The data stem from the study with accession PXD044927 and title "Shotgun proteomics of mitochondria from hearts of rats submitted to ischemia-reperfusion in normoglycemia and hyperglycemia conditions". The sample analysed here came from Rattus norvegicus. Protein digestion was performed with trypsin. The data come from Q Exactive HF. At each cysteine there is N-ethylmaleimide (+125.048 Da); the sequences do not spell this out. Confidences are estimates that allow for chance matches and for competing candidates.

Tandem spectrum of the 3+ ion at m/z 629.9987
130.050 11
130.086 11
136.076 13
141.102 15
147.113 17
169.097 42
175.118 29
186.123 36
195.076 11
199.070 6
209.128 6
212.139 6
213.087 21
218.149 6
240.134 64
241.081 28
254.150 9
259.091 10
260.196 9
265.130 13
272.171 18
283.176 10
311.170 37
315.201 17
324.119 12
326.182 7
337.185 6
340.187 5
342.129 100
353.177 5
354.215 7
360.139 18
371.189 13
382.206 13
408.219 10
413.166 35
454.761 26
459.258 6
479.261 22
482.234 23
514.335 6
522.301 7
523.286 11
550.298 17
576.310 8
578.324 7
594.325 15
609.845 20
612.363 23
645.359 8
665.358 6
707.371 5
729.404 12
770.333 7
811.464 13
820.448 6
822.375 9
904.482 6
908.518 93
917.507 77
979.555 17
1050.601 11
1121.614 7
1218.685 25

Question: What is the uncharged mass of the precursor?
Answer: A neutral mass of 1886.974 Da follows from (m/z − 1.00728) × 3.

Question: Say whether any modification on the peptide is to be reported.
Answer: Yes. Reportable: acetylation on the N-terminus.

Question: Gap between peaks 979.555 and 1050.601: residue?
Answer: They sit 71.046 apart, and that matches alanine (A) (residue mass 71.037).

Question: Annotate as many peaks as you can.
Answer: 147.113: y1; 218.149: y2; 315.201: y3; 514.335: y5; 811.464: y8; 908.518: y9; 454.761: y9 2+; 979.555: y10; 1050.601: y11; 1121.614: y12; 1218.685: y13; 609.845: y13 2+; 645.359: y14 2+; 729.404: y16 2+; 130.050: b1; 259.091: b2; 360.139: b3; 130.086: y1-NH3; 241.081: b2-H2O; 342.129: b3-H2O; 413.166: b4-H2O; 141.102: int(AP-CO); 169.097: int(AP); 240.134: int(APA); 311.170: int(APAA); 337.185: int(PAAP); 408.219: int(PAAPA); 479.261: int(PAAPAA); 523.286: int(PPAEK); 594.325: int(PPAEKA)

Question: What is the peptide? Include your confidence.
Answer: [Acetyl]-SETAPAAPAAAPPAEKAPAK (firm)

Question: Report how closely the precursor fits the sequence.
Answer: theoretical_mz=629.9985; error=+0.3 ppm.

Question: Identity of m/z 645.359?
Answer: Peak at m/z 645.359, assigned y14 2+: the last 14 residues (APAAAPPAEKAPAK), charge 2+.

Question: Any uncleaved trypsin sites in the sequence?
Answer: 1 in total, after K16.